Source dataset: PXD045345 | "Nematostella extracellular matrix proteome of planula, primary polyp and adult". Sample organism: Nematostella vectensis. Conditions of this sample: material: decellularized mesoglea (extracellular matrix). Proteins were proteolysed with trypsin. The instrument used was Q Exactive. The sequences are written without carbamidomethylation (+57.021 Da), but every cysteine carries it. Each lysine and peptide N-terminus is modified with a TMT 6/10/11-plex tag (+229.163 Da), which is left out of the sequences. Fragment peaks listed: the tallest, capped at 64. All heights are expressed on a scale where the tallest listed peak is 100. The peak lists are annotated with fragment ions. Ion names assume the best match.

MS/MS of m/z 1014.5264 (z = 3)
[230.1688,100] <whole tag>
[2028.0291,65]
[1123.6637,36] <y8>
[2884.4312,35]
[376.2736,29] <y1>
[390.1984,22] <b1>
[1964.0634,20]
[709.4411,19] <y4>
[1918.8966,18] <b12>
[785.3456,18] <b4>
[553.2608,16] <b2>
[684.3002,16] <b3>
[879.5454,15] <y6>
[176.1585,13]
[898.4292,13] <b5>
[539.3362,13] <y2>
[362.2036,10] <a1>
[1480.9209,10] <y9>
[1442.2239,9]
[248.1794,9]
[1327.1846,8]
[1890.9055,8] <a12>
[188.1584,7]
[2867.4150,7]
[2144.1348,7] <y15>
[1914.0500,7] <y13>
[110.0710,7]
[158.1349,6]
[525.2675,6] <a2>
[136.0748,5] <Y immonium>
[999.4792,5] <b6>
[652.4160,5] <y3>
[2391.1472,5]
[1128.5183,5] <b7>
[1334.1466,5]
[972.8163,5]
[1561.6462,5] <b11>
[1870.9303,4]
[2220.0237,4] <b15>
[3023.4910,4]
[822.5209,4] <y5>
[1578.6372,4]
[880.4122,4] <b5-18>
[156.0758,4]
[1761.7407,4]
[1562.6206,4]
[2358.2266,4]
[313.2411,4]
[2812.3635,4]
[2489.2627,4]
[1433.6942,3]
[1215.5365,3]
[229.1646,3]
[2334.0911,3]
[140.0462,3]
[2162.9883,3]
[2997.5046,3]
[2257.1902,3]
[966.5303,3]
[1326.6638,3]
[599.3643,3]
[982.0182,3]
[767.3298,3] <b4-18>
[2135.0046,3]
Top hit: CYMTITESGCEKPFGLGLYK (high, 99%)
Modifications: only the fixed ones; Formula: C128[13C]12H220N27[15N]3O38S3; Error: -3.5 ppm; Share of listed intensity explained: 59%; Cleavages seen: 15 of 19; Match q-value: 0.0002; Organism: Nematostella vectensis; Order not fixed by the main ion series: S8-E11, P13-F14